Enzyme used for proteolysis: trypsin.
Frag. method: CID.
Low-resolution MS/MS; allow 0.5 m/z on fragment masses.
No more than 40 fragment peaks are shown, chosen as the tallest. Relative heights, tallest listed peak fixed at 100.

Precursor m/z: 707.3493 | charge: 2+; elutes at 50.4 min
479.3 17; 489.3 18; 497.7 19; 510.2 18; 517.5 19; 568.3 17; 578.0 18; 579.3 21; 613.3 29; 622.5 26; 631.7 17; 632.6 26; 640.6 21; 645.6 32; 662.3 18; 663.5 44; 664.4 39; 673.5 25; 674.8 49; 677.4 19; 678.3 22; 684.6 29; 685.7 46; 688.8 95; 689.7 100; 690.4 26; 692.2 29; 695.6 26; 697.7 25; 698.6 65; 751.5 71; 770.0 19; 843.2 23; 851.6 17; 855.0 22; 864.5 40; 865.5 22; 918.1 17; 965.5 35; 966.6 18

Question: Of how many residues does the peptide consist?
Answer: Length: 13 residues.

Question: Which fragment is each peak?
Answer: {"y5": 517.5, "y6 +M(+15.99)": 664.4, "y7 +S": 751.5, "y8 +L": 864.5, "y9 +T": 965.5, "y11++ +DY": 622.5, "b6": 663.5, "precursor-H2O++": 698.6, "y8 M+1": 865.5, "y9 M+1": 966.6}

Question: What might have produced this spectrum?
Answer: GLDYTLSM(+15.99)EGALK (near certain)

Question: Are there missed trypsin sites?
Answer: Missed sites: 0.

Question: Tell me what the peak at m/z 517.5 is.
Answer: m/z 517.5 is labelled y5, which refers to the last 5 residues (EGALK), charge 1+.

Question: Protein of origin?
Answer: Glutamine--fructose-6-phosphate aminotransferase [isomerizing] (SAMN02745229_01446, A0A1M5YFY5, Butyrivibrio fibrisolvens), residues 471 to 483.